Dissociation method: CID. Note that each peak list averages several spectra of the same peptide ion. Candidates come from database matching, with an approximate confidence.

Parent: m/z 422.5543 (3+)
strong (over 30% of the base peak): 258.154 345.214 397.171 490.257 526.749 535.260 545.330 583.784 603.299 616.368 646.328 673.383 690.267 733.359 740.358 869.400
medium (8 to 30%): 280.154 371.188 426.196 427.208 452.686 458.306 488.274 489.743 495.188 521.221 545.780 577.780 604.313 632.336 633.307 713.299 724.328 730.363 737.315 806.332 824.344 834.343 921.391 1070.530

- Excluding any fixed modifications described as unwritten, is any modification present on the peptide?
  None to report.

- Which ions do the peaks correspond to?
  y4	488.27
y5	603.30
y6	740.36
y7	869.40
y9 2+	535.26
y10 2+	583.78
y7-H2O 2+	426.20
y9-NH3 2+	526.75
PSLE internal	427.21
HDNQ internal	495.19

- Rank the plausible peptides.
  * VPSLEHDNQVK (very strong, 99%)

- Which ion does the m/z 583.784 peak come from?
  Ion y10 2+ is the peak at m/z 583.784: the last 10 residues (PSLEHDNQVK), charge 2+.

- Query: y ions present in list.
  y4, y5, y6, y7, y9 and y10.